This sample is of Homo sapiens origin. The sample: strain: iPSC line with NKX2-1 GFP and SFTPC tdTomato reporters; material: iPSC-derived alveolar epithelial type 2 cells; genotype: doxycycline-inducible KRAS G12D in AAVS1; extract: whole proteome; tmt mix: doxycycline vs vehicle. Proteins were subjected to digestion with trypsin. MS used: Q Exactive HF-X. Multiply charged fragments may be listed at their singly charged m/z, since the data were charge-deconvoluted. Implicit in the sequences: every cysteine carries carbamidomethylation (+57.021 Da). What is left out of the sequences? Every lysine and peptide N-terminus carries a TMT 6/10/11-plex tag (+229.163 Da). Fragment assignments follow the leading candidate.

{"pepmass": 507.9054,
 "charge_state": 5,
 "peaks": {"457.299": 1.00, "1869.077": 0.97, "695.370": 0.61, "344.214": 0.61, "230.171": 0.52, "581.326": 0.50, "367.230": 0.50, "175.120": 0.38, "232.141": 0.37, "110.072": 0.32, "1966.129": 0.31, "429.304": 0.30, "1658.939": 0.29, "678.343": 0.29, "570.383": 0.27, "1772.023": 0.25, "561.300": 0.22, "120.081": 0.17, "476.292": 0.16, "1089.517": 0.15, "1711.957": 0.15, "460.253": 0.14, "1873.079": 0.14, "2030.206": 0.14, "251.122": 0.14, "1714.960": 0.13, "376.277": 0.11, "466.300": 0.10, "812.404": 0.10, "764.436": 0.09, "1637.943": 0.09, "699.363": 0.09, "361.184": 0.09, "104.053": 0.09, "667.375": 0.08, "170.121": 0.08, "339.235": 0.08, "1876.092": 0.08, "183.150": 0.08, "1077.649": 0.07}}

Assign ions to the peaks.
110.072 = H immonium, 175.120 = y1, 230.171 = intact tag, 232.141 = y2, 344.214 = b1, 429.304 = a2, 457.299 = b2, 570.383 = b3, 1658.939 = y11, 1772.023 = y12, 1869.077 = y13, 1966.129 = y14

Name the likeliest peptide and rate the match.
- NIIPPLSSTKHKGQDGR - high, 99%